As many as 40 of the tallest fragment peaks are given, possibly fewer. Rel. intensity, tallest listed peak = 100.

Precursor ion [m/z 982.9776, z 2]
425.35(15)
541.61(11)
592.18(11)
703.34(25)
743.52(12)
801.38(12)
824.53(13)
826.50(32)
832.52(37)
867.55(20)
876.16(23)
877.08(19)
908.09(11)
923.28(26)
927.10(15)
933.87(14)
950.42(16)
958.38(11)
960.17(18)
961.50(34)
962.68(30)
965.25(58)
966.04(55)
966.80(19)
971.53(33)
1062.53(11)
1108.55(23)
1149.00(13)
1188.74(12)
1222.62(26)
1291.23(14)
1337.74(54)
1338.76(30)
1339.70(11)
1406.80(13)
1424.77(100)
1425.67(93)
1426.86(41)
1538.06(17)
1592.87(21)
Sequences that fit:
- LTVNISN[+0.9840]NFEEDDVINK [almost certain]
Matched intensity: 49%
Backbone bonds with an ion: 9 of 16
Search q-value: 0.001
Measured neutral mass: 1963.941 Da
Order not fixed by the main ion series: L1-T2, N4-I5, D12-K17
Peak labels: b5 (541.61), y6 (703.34), b7 (743.52), y14(2+) (826.50), y7 (832.52), y15(2+) (876.16), y8 (961.50), y9 (1108.55), y10 (1222.62), y11 (1337.74), y11 isotope (1338.76), y12-H2O (1406.80), y12 (1424.77), y12 isotope (1425.67)

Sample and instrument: Organism of origin: Clostridioides difficile 050-P50-2011. Experimental condition: material: cells (cytoplasmic proteome); genotype: wild type; treatment: low iron; dose: 0.2 µM iron; time: exponential growth phase; medium: Clostridium difficile minimal medium (CDMM). Proteolysis was carried out with trypsin. The instrument was LTQ Orbitrap Elite, and the fragmentation method was CID. Expect fragment mass errors of up to 0.5 m/z.